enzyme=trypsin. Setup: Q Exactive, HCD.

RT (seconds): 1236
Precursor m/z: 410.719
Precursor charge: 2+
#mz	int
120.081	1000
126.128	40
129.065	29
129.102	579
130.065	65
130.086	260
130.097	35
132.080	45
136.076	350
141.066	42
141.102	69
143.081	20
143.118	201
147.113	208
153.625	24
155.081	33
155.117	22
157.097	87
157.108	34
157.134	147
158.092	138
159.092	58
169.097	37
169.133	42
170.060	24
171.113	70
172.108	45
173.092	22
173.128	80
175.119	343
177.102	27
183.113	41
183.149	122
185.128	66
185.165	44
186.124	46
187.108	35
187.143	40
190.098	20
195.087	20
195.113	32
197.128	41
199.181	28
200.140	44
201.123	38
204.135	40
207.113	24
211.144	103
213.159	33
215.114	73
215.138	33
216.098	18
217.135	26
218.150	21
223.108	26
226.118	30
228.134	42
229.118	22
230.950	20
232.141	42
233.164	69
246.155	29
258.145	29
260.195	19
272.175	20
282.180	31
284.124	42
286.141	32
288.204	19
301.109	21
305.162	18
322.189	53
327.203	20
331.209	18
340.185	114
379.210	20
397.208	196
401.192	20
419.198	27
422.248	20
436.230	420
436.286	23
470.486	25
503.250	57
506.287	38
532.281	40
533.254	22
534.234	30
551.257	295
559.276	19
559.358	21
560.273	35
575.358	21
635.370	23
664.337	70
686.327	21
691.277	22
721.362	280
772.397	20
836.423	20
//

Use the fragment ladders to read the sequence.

Neutral precursor mass: 819.423 Da, from m/z 410.719 at charge 2+.

y ions read from the C-terminal end; the starting point is water plus a proton (19.018):
y1 175.119: +156.101 = R
y3 436.230: +261.111 = a gap consistent with F + N
y4 551.257: +115.027 = D
y5 664.337: +113.080 = L/I
y6 721.362: +57.025 = G
Spacing between the final y ion and MH+: 99.07 = V

b series read N-terminus first; origin at a proton (1.007):
b? 157.097: +156.090 = a gap consistent with R, or G + V
b? 532.281: +375.184 = unidentified residues
Last b -> MH+ - H2O (whole peptide): 270.14 = a gap consistent with N + R

b 532.281 plus y 436.230 differs from the neutral mass plus two protons by 147.07 = F
b 532.281 plus y 175.119 differs from the neutral mass plus two protons by 114.04 = N

Match = VGLDFNR, mass (calc.) = 819.424 Da. The mass differences alone cannot distinguish L from I.

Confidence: 0.99
Identified fragments:
ion	m/z
y1	175.119
y3	436.230
y4	551.257
y5	664.337
y6	721.362
b2	157.097
b5	532.281
y1-H2O	157.108
y1-NH3	158.092
y4-NH3	534.234
a2	129.102
internal GL-CO	143.118
internal GL	171.113
internal LD-CO	201.123
internal LD	229.118
internal GLD	286.141
Imm-F	120.081